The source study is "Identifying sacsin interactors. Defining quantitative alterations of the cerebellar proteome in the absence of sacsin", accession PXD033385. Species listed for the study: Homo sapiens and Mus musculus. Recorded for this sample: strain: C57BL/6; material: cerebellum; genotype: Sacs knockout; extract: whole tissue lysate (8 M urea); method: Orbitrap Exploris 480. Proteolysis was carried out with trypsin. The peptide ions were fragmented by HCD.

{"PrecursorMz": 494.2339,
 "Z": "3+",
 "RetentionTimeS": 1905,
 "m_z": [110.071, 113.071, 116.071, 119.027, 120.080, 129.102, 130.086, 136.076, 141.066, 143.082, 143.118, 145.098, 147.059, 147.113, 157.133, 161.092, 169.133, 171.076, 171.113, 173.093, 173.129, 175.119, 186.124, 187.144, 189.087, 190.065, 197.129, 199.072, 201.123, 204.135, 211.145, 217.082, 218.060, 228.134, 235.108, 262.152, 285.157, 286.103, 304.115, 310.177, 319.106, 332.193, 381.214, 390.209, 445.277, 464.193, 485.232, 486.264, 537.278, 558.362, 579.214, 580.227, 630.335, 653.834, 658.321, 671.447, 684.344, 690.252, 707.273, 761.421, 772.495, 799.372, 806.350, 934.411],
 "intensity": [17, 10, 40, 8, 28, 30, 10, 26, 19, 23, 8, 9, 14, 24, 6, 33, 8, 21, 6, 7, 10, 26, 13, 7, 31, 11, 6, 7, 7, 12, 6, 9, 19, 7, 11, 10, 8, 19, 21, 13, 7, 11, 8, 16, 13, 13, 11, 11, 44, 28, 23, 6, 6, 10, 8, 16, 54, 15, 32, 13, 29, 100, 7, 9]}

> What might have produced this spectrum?
LGNYVGAVQDC(cam)ER (confidence 0.99)

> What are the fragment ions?
136.076 → immonium Y
143.118 → a2
171.113 → b2
175.119 → y1
285.157 → b3
464.193 → y3
579.214 → y4
658.321 → b7-NH3
690.252 → y5-NH3
707.273 → y5
806.350 → y6
934.411 → y8

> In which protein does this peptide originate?
Small glutamine-rich tetratricopeptide repeat-containing protein alpha (Sgta, Q8BJU0, Mus musculus), residues 139 to 151.

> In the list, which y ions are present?
y1, y3, y4, y5, y6 and y8.

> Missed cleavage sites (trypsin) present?
Count: 0.